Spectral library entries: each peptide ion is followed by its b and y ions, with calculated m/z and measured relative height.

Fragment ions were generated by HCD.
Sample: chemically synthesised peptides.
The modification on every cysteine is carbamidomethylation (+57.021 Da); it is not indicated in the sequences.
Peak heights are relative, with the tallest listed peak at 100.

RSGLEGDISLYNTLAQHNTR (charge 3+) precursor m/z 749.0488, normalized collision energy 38
175.119 -> 23 y1
244.140 -> 2 b2
264.138 -> 7 y4²⁺
276.167 -> 6 y2
358.172 -> 6 b7²⁺
363.686 -> 6 y6²⁺
390.210 -> 15 y3
414.246 -> 8 b4
458.230 -> 13 b9²⁺
470.752 -> 2 y8²⁺
527.268 -> 31 y4
543.289 -> 20 b5
600.310 -> 3 b6
655.327 -> 26 y5
715.337 -> 100 b7
726.364 -> 71 y6
828.421 -> 23 b8
839.448 -> 36 y7
915.453 -> 45 b9
916.450 -> 22 y16²⁺
940.496 -> 25 y8
1028.537 -> 45 b10
1054.539 -> 38 y9
1191.600 -> 10 b11
1217.602 -> 18 y10
1305.643 -> 4 b12

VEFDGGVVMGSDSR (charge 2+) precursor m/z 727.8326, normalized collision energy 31
175.119 -> 26 y1
229.118 -> 23 b2
262.151 -> 16 y2
425.708 -> 7 y8²⁺
521.231 -> 13 y5
605.257 -> 11 b6
652.272 -> 22 y6
751.340 -> 29 y7
850.409 -> 100 y8
907.430 -> 7 y9
964.452 -> 21 y10
1079.479 -> 15 y11
1226.547 -> 20 y12

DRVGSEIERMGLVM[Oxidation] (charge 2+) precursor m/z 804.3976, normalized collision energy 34
166.053 -> 52 y1
265.122 -> 27 y2
272.135 -> 27 b2
521.767 -> 27 b9²⁺
615.798 -> 12 b11²⁺
644.300 -> 27 b6
672.340 -> 39 b12²⁺
721.875 -> 67 b13²⁺
722.369 -> 52 y6
746.884 -> 100 y13²⁺
757.384 -> 18 b7
851.411 -> 9 y7
886.427 -> 21 b8
964.495 -> 9 y8
1173.568 -> 18 b10
1237.592 -> 9 y11

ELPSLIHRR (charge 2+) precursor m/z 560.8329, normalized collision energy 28
175.119 -> 22 y1
243.134 -> 6 b2
439.770 -> 100 y7²⁺
496.312 -> 61 y8²⁺
878.532 -> 17 y7
946.547 -> 11 b8

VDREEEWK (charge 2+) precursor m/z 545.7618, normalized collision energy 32
147.113 -> 32 y1
215.103 -> 1 b2
333.192 -> 46 y2
371.204 -> 3 b3
379.669 -> 1 b6²⁺
438.714 -> 19 y6²⁺
462.235 -> 3 y3
472.709 -> 2 b7²⁺
496.228 -> 3 y7²⁺
500.246 -> 4 b4
591.277 -> 2 y4
629.289 -> 17 b5
720.320 -> 2 y5
758.332 -> 100 b6
944.411 -> 31 b7
991.448 -> 2 y7

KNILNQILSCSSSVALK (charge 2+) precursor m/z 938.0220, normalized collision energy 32
147.113 -> 36 y1
243.145 -> 7 b2
260.197 -> 38 y2
331.234 -> 42 y3
356.229 -> 30 b3
469.313 -> 33 b4
583.356 -> 10 b5
824.499 -> 45 b7
851.429 -> 32 y8
1051.545 -> 100 y10
1164.629 -> 54 y11
1292.688 -> 23 y12
1406.731 -> 51 y13
1445.742 -> 7 b13
1519.815 -> 12 y14

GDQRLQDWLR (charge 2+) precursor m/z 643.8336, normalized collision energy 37
173.056 -> 5 b2
175.119 -> 44 y1
288.203 -> 6 y2
301.114 -> 2 b3
457.215 -> 4 b4
474.282 -> 58 y3
493.780 -> 2 y7²⁺
557.809 -> 100 y8²⁺
570.299 -> 1 b5
589.309 -> 10 y4
698.358 -> 3 b6
717.368 -> 15 y5
813.385 -> 40 b7
830.452 -> 21 y6
999.464 -> 9 b8
1112.548 -> 3 b9

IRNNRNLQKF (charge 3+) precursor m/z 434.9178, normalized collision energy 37
166.086 -> 67 y1
270.192 -> 9 b2
294.181 -> 10 y2
327.693 -> 25 b5²⁺
384.235 -> 6 b3
384.715 -> 100 b6²⁺
441.257 -> 27 b7²⁺
498.278 -> 9 b4
505.286 -> 48 b8²⁺
569.334 -> 40 b9²⁺

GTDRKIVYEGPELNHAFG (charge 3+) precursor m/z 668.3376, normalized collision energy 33
159.076 -> 12 b2
223.108 -> 37 y2
336.195 -> 23 b6²⁺
385.730 -> 21 b7²⁺
430.204 -> 19 b4
431.204 -> 32 y4
442.717 -> 28 y8²⁺
467.261 -> 19 b8²⁺
531.783 -> 23 b9²⁺
545.247 -> 26 y5
558.299 -> 41 b5
560.293 -> 29 b10²⁺
658.331 -> 21 y6
671.383 -> 35 b6
673.341 -> 23 b12²⁺
729.883 -> 22 b13²⁺
770.452 -> 68 b7
786.904 -> 100 b14²⁺
787.404 -> 87 y14²⁺
855.434 -> 18 b15²⁺
884.426 -> 31 y8
933.515 -> 20 b8
941.448 -> 49 y9
1062.558 -> 37 b9
1070.490 -> 11 y10
1119.579 -> 30 b10

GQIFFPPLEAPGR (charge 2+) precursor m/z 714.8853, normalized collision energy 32
175.119 -> 2 y1
186.087 -> 31 b2
299.171 -> 17 b3
329.193 -> 5 y3
370.208 -> 3 y7²⁺
400.230 -> 7 y4
418.735 -> 26 y8²⁺
446.240 -> 5 b4
529.273 -> 2 y5
593.308 -> 3 b5
642.357 -> 1 y6
739.410 -> 12 y7
836.462 -> 100 y8
983.531 -> 25 y9
1130.599 -> 20 y10
1243.683 -> 4 y11

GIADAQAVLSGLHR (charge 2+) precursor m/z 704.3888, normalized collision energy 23
171.113 -> 15 b2
175.119 -> 21 y1
242.150 -> 11 b3
312.178 -> 25 y2
357.177 -> 17 b4
425.262 -> 6 y3
428.214 -> 28 b5
482.283 -> 40 y4
490.785 -> 5 y9²⁺
526.304 -> 28 y10²⁺
556.273 -> 29 b6
569.315 -> 64 y5
583.817 -> 32 y11²⁺
619.336 -> 78 y12²⁺
627.310 -> 31 b7
682.399 -> 100 y6
726.378 -> 39 b8
781.468 -> 69 y7
839.462 -> 21 b9
852.505 -> 82 y8
926.494 -> 15 b10
980.564 -> 52 y9
983.516 -> 4 b11
1051.601 -> 16 y10
1166.628 -> 14 y11
1233.659 -> 16 b13
1237.665 -> 10 y12